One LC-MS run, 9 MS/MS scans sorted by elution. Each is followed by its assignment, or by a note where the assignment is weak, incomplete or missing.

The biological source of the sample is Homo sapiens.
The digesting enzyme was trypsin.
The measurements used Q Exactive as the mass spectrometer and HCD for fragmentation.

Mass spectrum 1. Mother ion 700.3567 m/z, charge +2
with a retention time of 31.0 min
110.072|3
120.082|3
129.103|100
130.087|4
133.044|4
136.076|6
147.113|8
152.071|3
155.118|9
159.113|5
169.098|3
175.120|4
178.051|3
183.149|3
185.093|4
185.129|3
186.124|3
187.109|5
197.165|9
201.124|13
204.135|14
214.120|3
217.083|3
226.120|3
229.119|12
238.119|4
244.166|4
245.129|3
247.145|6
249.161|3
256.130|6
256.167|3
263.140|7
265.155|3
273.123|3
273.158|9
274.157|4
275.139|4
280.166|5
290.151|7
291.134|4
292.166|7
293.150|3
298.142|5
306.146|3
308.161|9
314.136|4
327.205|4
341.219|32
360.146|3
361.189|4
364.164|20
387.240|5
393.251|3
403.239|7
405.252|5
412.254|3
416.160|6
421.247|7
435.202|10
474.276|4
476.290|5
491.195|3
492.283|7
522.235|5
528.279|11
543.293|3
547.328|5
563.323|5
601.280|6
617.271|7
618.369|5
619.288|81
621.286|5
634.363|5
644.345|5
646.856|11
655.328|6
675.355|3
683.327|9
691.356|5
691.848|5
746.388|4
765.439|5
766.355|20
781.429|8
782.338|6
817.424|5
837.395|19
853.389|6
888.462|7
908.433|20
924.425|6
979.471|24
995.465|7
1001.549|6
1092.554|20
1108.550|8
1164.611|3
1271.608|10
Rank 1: unidentified

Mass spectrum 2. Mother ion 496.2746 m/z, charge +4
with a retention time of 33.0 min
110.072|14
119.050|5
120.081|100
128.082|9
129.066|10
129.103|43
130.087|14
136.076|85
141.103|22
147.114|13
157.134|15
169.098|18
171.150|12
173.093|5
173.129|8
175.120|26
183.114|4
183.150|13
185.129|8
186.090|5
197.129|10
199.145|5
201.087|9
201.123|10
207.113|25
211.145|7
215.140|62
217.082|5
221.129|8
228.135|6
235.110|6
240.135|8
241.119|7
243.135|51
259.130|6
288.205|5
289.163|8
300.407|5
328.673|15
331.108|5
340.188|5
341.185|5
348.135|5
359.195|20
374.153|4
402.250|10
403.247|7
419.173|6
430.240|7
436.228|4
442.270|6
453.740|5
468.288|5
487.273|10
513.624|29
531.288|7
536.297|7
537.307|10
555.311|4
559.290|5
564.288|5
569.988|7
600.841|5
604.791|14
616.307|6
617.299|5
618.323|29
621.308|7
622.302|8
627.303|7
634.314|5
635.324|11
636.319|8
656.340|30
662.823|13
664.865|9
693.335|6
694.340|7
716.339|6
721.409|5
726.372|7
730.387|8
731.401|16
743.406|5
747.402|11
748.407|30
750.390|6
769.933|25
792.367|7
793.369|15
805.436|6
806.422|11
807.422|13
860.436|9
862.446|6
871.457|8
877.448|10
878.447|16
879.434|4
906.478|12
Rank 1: GAFPAPIEKSISKPEGTPR
How sure: very high, 99%
PTMs: none; Share of listed intensity explained: 25%
Identified fragments: 120.081 imm. F, 656.340 y6, 513.624 y14+++, 175.120 y1, 769.933 y14++, 207.113 y4-NH3++, 328.673 y6++, 537.307 y15+++, 129.066 b2, 664.865 y12++, 871.457 y8, 430.240 y4, 536.297 y10++, 805.436 b16++, 559.290 y5, 721.409 y13++, 340.188 internal-PIE

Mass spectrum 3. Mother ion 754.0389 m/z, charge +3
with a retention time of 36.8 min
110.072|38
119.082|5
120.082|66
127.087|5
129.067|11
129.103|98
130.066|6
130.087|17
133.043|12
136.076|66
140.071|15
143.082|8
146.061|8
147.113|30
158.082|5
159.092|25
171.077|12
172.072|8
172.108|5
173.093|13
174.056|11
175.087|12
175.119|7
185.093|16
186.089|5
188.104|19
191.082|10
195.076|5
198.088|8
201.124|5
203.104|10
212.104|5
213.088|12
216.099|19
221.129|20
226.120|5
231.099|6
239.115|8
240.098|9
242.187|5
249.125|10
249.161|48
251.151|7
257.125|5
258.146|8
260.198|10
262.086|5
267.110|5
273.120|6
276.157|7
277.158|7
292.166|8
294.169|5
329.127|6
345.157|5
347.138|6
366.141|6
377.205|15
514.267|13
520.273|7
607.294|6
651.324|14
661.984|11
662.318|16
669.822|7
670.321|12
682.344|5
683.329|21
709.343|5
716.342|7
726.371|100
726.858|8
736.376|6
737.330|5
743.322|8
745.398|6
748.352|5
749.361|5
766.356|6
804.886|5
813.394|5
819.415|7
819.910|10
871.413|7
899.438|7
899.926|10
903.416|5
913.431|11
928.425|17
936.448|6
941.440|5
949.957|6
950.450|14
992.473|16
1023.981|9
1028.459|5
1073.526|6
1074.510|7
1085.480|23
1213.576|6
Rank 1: LYKDNQGNLKGDGLC[Carbamidomethyl]C[Carbamidomethyl]YLK selected as M+1
How sure: low, 50%
Other possibilities: LYKDN[Deamidated]QGNLKGDGLC[Carbamidomethyl]C[Carbamidomethyl]YLK [very low, 35%]
Identified fragments (first sequence): 129.103 y1-H2O, 136.076 imm. Y, 249.161 a2, 147.113 y1, 1085.480 y9, 130.087 y1-NH3, 133.043 imm. C(cam), 913.431 y7, 260.198 y2, 743.322 y5, 520.273 b4, 819.415 b7, 277.158 b2, 1213.576 y10, 607.294 y10++, 1073.526 y18++, 813.394 y14++, 1028.459 y8, 749.361 y13++, 242.187 y2-H2O, 804.886 y14-NH3++

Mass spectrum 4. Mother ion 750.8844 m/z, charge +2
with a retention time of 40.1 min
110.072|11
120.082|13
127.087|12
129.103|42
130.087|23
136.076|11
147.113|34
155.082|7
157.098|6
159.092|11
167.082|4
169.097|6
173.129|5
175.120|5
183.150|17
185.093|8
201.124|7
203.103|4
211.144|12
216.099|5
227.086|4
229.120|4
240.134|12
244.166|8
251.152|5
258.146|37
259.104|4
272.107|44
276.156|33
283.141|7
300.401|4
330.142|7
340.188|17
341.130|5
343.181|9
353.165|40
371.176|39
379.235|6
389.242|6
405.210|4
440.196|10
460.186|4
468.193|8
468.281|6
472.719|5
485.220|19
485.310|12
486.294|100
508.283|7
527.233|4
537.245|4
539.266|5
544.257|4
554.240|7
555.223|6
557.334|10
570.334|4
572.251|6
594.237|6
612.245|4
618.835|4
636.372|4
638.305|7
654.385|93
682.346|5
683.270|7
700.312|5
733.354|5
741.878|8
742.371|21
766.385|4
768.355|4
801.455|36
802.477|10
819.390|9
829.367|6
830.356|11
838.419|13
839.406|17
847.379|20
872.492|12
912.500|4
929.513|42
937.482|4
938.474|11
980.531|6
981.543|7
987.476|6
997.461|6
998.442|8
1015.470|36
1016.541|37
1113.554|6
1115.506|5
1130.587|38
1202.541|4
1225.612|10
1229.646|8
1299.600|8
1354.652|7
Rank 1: C[Pyro-carbamidomethyl]KVNSGAFPAPIEK
How sure: moderate, 75%
Identified fragments: 486.294 y4, 654.385 y6, 272.107 b2, 929.513 y9, 129.103 y1-H2O, 353.165 b3-H2O, 371.176 b3, 1130.587 y11, 1016.541 y10, 258.146 y2-H2O, 1015.470 b10, 801.455 y7, 147.113 y1, 276.156 y2, 130.087 y1-NH3, 742.371 p-NH3++, 847.379 b8, 485.220 b4, 183.150 internal-PI-CO, 340.188 internal-PIE, 120.082 imm. F, 211.144 internal-PI, 872.492 y8, 830.356 b8-NH3, 1225.612 b12, 557.334 y5, 343.181 a3, 819.390 a8, 998.442 b10-NH3, 741.878 p-H2O++, 468.193 b4-NH3, 1229.646 y12, 330.142 internal-NSGA, 1354.652 b13, 554.240 b5-H2O, 987.476 a10, 389.242 y3, 379.235 internal-PAPI, 555.223 b5-NH3, 829.367 b8-H2O, 572.251 b5, 468.281 y4-H2O, 169.097 internal-PA, 1113.554 y11-NH3, 997.461 b10-H2O, 216.099 internal-SGA, 700.312 b7, 472.719 b9++, 636.372 y6-H2O, 544.257 a5, 259.104 internal-NSG, 612.245 b6-NH3

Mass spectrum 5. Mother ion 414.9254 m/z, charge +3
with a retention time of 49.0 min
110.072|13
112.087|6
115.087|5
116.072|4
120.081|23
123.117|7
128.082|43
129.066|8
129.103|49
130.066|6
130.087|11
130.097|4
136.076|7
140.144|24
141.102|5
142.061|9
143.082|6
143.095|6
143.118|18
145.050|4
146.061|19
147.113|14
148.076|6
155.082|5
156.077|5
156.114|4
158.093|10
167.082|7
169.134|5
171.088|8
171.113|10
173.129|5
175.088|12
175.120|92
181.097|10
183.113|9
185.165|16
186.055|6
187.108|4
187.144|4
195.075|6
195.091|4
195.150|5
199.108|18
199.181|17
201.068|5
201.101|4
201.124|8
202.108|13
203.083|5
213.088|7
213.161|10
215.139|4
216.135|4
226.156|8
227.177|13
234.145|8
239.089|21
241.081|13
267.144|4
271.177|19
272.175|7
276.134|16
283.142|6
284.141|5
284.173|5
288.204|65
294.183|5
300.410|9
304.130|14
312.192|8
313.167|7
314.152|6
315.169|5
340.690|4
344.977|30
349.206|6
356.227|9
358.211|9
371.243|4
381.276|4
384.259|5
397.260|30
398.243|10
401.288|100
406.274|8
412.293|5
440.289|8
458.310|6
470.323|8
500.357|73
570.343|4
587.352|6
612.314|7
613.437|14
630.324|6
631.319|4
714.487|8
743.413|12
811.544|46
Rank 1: TW[Oxidation]KPTLVILR
How sure: moderate, 75%
Identified fragments: 401.288 y3, 175.120 y1, 500.357 y4, 288.204 y2, 811.544 y7, 271.177 y2-NH3, 276.134 a2, 304.130 b2, 613.437 y5, 743.413 b6, 158.093 y1-NH3, 406.274 y7++, 470.323 y8++, 312.192 internal-PTL, 714.487 y6, 440.289 internal-KPTL, 612.314 b5-H2O, 630.324 b5, 112.087 imm. R-NH3, 294.183 internal-PTL-H2O, 384.259 y3-NH3

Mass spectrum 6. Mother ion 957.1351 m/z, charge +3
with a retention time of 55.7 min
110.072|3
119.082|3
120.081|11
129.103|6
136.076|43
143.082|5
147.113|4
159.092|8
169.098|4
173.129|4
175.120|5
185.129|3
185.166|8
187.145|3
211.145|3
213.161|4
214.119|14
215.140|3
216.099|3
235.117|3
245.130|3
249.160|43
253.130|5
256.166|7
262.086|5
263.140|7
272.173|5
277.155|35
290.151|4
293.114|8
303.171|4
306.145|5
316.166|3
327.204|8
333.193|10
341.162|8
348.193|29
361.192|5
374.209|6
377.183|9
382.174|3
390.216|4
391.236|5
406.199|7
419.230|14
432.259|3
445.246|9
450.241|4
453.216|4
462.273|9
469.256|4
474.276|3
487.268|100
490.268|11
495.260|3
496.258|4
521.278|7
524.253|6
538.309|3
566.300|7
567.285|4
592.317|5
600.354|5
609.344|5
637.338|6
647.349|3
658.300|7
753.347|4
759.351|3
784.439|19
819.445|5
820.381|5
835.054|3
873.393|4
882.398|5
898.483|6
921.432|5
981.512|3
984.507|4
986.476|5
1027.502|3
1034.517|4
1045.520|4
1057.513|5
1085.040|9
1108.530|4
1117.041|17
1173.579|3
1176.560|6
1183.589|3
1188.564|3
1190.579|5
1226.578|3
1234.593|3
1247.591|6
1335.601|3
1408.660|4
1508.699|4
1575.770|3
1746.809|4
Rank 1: YLAAAFPSAC[Carbamidomethyl]GK[Carbamidomethyl]TNLAMM[Oxidation]NPSLPGWK
How sure: moderate, 70%
Identified fragments: 487.268 y4, 249.160 a2, 136.076 imm. Y, 277.155 b2, 348.193 b3, 784.439 y7, 1117.041 y20++, 419.230 b4, 214.119 internal-AAA, 490.268 b5, 120.081 imm. F, 333.193 y2, 1085.040 y20-CH4SO++, 462.273 a5, 159.092 imm. W, 327.204 internal-LAAA, 341.162 internal-PGW, 658.300 internal-PSAC[Carbamidomethyl]GK[Carbamidomethyl], 256.166 internal-LAA, 898.483 y8, 1247.591 y11, 637.338 b6, 129.103 y1-H2O, 1176.560 y10, 262.086 internal-M[Oxidation]N, 600.354 y5, 391.236 a4, 1190.579 y21++, 609.344 a6, 143.082 internal-AA, 1045.520 y9, 147.113 y1, 390.216 y3, 469.256 y4-H2O, 1108.530 y20-NH3++, 290.151 internal-AAF, 211.145 internal-LP, 1575.770 y14, 316.166 y2-NH3, 216.099 internal-TN, 185.129 internal-LA, 245.130 internal-FP, 1027.502 y9-H2O

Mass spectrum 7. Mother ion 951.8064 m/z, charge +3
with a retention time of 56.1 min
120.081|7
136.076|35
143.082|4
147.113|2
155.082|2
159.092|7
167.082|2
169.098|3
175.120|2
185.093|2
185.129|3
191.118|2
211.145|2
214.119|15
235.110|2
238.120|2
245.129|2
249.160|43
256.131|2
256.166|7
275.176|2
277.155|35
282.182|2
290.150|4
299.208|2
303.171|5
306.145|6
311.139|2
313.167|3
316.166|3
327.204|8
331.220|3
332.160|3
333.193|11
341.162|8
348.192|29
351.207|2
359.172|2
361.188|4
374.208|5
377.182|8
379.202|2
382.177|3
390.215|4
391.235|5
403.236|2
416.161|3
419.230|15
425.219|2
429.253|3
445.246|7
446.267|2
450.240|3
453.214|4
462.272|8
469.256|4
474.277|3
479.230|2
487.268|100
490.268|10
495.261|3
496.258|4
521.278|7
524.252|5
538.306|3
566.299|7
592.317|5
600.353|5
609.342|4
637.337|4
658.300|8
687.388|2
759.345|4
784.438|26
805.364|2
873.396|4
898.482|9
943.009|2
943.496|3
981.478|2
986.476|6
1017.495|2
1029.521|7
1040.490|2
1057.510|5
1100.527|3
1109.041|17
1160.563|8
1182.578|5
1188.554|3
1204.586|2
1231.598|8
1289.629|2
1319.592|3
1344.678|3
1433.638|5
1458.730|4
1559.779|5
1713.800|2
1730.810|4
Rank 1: YLAAAFPSAC[Carbamidomethyl]GK[Carbamidomethyl]TNLAMMNPSLPGWK
How sure: moderate, 70%
Identified fragments: 487.268 y4, 249.160 a2, 277.155 b2, 136.076 imm. Y, 348.192 b3, 784.438 y7, 1109.041 y20++, 214.119 internal-AAA, 419.230 b4, 333.193 y2, 490.268 b5, 898.482 y8, 341.162 internal-PGW, 1160.563 y10, 462.272 a5, 1231.598 y11, 658.300 internal-PSAC[Carbamidomethyl]GK[Carbamidomethyl], 327.204 internal-LAAA, 1029.521 y9, 120.081 imm. F, 159.092 imm. W, 256.166 internal-LAA, 600.353 y5, 391.235 a4, 1182.578 y21++, 1559.779 y14, 361.188 internal-AAAF, 637.337 b6, 609.342 a6, 143.082 internal-AA, 390.215 y3, 469.256 y4-H2O, 1458.730 y13, 290.150 internal-AAF, 1100.527 y20-NH3++, 416.161 internal-PSAC[Carbamidomethyl], 316.166 y2-NH3, 185.129 internal-LA, 1344.678 y12, 332.160 internal-FPS, 238.120 internal-PSA-H2O, 245.129 internal-FP, 185.093 internal-PS, 981.478 y17++, 687.388 y6, 256.131 internal-PSA, 167.082 internal-PS-H2O, 211.145 internal-LP, 147.113 y1, 155.082 internal-PG

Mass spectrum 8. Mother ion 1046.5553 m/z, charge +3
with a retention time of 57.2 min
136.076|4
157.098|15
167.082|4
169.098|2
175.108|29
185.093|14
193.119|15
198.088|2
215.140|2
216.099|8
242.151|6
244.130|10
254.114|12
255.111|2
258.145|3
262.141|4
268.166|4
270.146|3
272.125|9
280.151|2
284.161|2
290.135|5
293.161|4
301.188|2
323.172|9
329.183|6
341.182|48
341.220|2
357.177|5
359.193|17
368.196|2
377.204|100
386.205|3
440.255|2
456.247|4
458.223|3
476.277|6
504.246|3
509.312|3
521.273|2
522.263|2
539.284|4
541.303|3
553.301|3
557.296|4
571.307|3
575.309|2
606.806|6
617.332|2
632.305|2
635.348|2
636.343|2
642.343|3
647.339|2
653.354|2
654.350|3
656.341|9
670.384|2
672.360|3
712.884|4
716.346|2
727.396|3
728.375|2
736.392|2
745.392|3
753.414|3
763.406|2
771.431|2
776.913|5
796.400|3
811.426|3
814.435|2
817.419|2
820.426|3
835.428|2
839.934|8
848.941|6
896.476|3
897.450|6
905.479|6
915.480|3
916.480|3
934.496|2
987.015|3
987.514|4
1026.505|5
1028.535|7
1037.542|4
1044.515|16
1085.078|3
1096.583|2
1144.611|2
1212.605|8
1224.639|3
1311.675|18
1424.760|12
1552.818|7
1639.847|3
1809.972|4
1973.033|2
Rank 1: SLIEPVNQSIVVSGESGAGKTWTSRC[Carbamidomethyl]LMK selected as M+3
How sure: low, 45%
Other possibilities: PKSLYTVGM[Oxidation]KPLLYSQLDANTRNIGWR [very low, 5%]
Identified fragments (first sequence): 1552.818 b15, 753.414 b7, 1639.847 b16, 736.392 b7-NH3

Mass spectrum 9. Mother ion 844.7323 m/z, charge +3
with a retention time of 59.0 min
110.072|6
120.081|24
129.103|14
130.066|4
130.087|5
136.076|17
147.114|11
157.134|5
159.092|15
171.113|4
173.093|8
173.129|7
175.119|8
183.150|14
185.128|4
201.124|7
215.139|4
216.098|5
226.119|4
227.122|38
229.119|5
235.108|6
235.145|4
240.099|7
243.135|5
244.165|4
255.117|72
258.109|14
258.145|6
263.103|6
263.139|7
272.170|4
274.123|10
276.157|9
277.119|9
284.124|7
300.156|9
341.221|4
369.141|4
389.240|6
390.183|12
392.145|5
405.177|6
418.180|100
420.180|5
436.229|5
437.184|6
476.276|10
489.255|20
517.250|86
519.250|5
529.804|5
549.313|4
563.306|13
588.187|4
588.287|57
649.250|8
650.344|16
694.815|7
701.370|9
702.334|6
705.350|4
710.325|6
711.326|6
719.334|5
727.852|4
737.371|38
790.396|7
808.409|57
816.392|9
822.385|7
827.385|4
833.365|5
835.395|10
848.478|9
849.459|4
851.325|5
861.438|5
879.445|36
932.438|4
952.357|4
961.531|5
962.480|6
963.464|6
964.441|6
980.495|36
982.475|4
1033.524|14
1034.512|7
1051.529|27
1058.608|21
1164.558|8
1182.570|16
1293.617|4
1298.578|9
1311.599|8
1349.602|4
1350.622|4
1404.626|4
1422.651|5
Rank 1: LC[Carbamidomethyl]YVALDFE[Dehydrated]QEMATAASSSSLEK
How sure: moderate, 70%
Other possibilities: LC[Carbamidomethyl]YVALDFEQE[Dehydrated]MATAASSSSLEK [very low, 15%]
Identified fragments (first sequence): 808.409 y8, 737.371 y7, 980.495 y10, 879.445 y9, 1051.529 y11, 120.081 imm. F, 136.076 imm. Y, 650.344 y6, 1182.570 y12, 1033.524 y11-H2O, 129.103 y1-H2O, 563.306 y5, 147.114 y1, 274.123 b2, 835.395 b7, 476.276 y4, 300.156 internal-ALD, 276.157 y2, 1164.558 y12-H2O, 1311.599 y13, 790.396 y8-H2O, 1034.512 y11-NH3, 258.145 y2-H2O, 711.326 y14-H2O++, 962.480 y10-H2O, 963.464 y10-NH3, 389.240 y3, 437.184 b3, 1422.651 y14-NH3, 130.087 y1-NH3, 861.438 y9-H2O, 369.141 internal-E[Dehydrated]QE, 1293.617 y13-H2O, 982.475 b8, 130.066 y2-NH3++, 1350.622 b11